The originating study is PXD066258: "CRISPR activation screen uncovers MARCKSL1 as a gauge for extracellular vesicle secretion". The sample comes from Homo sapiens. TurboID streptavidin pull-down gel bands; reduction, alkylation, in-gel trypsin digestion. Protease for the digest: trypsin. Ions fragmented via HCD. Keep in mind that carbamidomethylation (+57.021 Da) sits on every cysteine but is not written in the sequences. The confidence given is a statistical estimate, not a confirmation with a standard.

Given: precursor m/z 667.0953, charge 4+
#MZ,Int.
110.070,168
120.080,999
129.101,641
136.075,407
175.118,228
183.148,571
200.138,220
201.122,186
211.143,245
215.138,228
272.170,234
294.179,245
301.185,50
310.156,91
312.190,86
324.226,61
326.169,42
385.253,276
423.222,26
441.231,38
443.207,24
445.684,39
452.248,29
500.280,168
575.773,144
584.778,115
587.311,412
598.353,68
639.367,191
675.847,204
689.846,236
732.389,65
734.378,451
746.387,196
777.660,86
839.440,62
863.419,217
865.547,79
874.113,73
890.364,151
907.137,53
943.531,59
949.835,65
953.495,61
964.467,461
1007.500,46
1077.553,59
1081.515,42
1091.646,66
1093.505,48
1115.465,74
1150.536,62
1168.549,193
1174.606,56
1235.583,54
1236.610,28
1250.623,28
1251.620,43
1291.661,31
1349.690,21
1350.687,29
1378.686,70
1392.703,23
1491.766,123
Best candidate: VTGNFK(bio)HASPILPITEFSDIPR
How sure: 55%
Neutral mass: 2664.352 Da
Annotated peaks: imm(F) = 120.08, int PI-CO = 183.15, y8 = 964.47, y6 = 734.38, y5 = 587.31, y3 = 385.25, int PIT-H2O = 294.18, int PI = 211.14, b11++ = 689.85, y2 = 272.17, int IT = 215.14, y1 = 175.12, y7 = 863.42, b12++ = 746.39, b9 = 1168.55, b2 = 201.12, y4 = 500.28, imm(H) = 110.07, b9-H2O++ = 575.77, b12 = 1491.77, b9++ = 584.78, int PIT = 312.19, b11 = 1378.69, b9-H2O = 1150.54, int PIL = 324.23, y9 = 1077.55, y10 = 1174.61, int DIP = 326.17, b8 = 1081.52, int PITE = 441.23, a11 = 1350.69